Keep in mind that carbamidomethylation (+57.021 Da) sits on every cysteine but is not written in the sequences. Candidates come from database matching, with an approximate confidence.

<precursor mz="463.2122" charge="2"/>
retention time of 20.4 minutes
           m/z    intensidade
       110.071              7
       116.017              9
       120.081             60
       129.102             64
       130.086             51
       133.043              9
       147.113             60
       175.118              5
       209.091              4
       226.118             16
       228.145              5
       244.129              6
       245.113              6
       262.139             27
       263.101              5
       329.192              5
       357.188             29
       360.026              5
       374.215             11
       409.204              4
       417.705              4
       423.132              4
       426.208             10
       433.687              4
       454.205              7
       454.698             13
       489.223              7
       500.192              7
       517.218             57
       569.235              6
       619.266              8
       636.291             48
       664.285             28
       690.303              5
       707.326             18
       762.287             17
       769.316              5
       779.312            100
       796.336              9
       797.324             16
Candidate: RAECFDK (99%)
Mods: only the fixed ones; Protein match: Bone marrow proteoglycan (Prg2, Q61878); Protein positions: 115-121; Neutral mass: 924.410 Da
Peak labels: 779.312 (b6); 129.102 (y1-H2O); 120.081 (imm F); 147.113 (y1); 517.218 (b4); 130.086 (y1-NH3); 636.291 (a5); 357.188 (b3); 664.285 (b5); 262.139 (y2); 762.287 (b6-NH3); 454.698 (parent-NH3 2+); 133.043 (imm C(cam)); 500.192 (b4-NH3); 454.205 (parent-H2O 2+); 489.223 (a4); 245.113 (y2-NH3); 244.129 (y2-H2O); 569.235 (y4); 329.192 (a3); 228.145 (b2); 769.316 (y6); 263.101 (int(FD)); 409.204 (y3); 423.132 (int(CFD))

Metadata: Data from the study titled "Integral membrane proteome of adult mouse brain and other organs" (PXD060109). Sample from Mus musculus. Recorded for this sample: genotype: wild type; material: spleen; extract: integral membrane fraction (carbonate-extracted); time: adult. The enzyme used for digestion was trypsin.